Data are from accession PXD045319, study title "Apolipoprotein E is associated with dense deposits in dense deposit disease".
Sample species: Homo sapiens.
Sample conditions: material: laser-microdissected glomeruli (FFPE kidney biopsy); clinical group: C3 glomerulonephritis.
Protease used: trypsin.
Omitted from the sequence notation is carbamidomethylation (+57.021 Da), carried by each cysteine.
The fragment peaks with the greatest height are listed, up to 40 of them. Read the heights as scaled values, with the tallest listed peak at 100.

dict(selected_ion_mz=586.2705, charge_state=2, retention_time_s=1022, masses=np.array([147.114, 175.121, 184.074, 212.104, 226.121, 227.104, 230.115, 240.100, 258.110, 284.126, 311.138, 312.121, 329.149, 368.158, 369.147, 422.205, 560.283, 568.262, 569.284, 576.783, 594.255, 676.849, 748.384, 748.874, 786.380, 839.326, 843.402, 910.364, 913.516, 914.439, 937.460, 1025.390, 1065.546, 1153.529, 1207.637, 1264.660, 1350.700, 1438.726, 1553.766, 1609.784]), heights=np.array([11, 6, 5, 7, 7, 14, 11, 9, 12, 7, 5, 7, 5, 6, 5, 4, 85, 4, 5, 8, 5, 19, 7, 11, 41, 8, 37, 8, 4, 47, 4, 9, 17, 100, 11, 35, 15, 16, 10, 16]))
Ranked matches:
  QEAGPEPSGSGR, 90%
Precursor mass error: -0.1 ppm
Matched intensity: 49%
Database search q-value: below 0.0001
Observed mass: 1170.526 Da
Assigned peaks:
- y_6, 560.28
- y_10, 914.44
- y_8, 786.38
- y_9, 843.40
- int. PE, 227.10
- b_2, 258.11
- a_2, 230.12
- b_2-18, 240.10
- b_3-17, 312.12
- int. GPE, 284.13
- int. AGP, 226.12
- b_4-18, 368.16
- y_1, 175.12
- b_3-18, 311.14
- b_3, 329.15
- b_4-17, 369.15
- b_6-18, 594.26
- y_9(2+), 422.21